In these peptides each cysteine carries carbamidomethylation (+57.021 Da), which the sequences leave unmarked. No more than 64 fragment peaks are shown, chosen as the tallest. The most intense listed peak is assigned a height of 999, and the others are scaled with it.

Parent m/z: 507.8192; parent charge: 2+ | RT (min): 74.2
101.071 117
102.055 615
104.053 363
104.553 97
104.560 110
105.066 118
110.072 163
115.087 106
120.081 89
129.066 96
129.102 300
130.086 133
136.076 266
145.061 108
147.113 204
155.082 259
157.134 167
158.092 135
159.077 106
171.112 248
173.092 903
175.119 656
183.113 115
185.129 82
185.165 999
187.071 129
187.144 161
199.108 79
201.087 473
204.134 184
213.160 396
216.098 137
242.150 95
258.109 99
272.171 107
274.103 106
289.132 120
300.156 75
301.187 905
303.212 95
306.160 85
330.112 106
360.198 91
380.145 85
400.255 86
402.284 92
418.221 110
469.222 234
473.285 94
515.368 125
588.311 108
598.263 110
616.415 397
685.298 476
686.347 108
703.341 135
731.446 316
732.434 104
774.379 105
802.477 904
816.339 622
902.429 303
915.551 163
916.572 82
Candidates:
- VLADTLVKR, probability 99%
Modifications: none
Monoisotopic mass: 1013.6233 Da
Precursor error: +0.5 ppm
Backbone bonds with an ion: 8 of 8
Protein match: Serine hydroxymethyltransferase 2 (glyA2, Q7WFD2)
Position in protein: 294-302
Precursor neutral mass: 1013.624 Da
Order taken from the database: none
Identified fragments:
185.165 a2+
802.477 y7+
175.119 y1+
616.415 y5+
213.160 b2+
731.446 y6+
915.551 y8+
158.092 y1-NH3+
515.368 y4+
303.212 y2+
402.284 y3+
300.156 LAD internal
Further peaks fit a co-eluting peptide: AEMSEYMR (2+, m/z 508.71): b2+ 201.087, y2+ 306.160, y3+ 469.222, y4+ 598.263, y5+ 685.298, y6+ 816.339

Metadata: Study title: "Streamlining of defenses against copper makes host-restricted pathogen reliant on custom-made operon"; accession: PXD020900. Sample from Bordetella bronchiseptica. Sample conditions: material: cells; medium: Stainer-Scholte medium. The enzyme used for digestion was trypsin. Source instrument: Q Exactive.